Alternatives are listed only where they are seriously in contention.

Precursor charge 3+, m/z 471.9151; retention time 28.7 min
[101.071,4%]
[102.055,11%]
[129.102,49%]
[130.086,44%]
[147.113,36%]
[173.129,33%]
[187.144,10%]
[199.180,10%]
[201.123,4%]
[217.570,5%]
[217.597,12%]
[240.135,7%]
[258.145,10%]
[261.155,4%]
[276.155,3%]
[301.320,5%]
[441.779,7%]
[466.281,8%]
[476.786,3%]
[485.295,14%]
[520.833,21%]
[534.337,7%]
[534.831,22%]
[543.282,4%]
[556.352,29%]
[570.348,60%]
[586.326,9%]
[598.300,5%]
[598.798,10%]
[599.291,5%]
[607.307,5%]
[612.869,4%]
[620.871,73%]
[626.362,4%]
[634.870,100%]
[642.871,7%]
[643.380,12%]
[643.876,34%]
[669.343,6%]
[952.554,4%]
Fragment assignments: 101.071: Q immonium, 129.102: y1-H2O, 130.086: y1-NH3, 147.113: y1, 173.129: a2, 201.123: b2, 261.155: y3, 543.282: y10²⁺, 598.300: y11-H2O²⁺, 598.798: y11-NH3²⁺, 607.307: y11²⁺, 669.343: y6
Candidates, best first:
1. SIQCLTVHRN[Deamidated]GGK | 0.45

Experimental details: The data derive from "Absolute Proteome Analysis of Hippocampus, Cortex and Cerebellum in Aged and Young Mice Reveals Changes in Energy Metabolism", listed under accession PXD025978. The sample under study is from Mus musculus. Digestion enzyme: trypsin. Data were collected with HCD fragmentation on Q Exactive HF.